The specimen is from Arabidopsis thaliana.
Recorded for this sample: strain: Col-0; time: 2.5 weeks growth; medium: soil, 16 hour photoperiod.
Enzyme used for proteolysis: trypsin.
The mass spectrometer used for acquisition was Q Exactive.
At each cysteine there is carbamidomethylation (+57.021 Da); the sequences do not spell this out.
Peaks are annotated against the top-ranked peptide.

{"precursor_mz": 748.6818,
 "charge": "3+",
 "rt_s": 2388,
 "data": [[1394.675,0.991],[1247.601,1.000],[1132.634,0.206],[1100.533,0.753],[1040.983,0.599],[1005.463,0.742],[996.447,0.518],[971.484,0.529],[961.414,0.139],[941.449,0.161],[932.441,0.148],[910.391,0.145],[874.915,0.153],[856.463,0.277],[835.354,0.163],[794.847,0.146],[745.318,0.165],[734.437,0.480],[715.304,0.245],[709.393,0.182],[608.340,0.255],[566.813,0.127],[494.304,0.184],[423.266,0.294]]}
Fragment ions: 423.266 = y3, 494.304 = y4, 608.340 = y5, 709.393 = y6, 856.463 = y7, 874.915 = y14-NH3++, 932.441 = y15-NH3++, 971.484 = y8, 996.447 = y16-H2O++, 1005.463 = y16++, 1040.983 = y17++, 1100.533 = y9, 1247.601 = y10, 1394.675 = y11
Top candidate: YAEDQDKFFEDFTNAYIK
Conf.: 99%
Precursor error: +7.9 ppm | Explained intensity: 77% | Cleavages seen: 11 of 17 | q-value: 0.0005 | Precursor neutral mass: 2243.024 Da